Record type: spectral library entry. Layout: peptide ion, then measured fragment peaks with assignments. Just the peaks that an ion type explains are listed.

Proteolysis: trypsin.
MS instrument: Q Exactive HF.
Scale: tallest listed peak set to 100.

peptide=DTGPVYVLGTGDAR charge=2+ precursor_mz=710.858
(136.076, 93.0) (immonium Y)
(175.119, 32.6) (y1)
(189.088, 17.0) (a2)
(199.072, 27.5) (b2-H2O)
(217.080, 19.8) (b2)
(246.155, 100.0) (y2)
(254.150, 25.8) (internal-GPV)
(360.194, 15.2) (internal-PVY)
(371.156, 13.9) (b4)
(576.274, 59.0) (y6)
(689.359, 71.6) (y7)
(788.424, 67.3) (y8)
(951.490, 63.1) (y9)
Posterior probability: 0.99

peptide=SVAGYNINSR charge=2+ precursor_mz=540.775
(136.076, 35.5) (immonium Y)
(158.092, 6.5) (y1-NH3)
(159.113, 100.0) (a2)
(171.113, 8.2) (internal-VA)
(175.119, 24.0) (y1)
(187.108, 29.5) (b2)
(262.153, 5.8) (y2)
(278.113, 10.1) (internal-YN)
(376.194, 13.5) (y3)
(406.174, 5.1) (internal-AGYN)
(489.277, 7.2) (y4)
(603.320, 19.1) (y5)
(766.392, 6.8) (y6)
(823.405, 21.1) (y7)
(894.442, 43.6) (y8)
Posterior probability: 0.99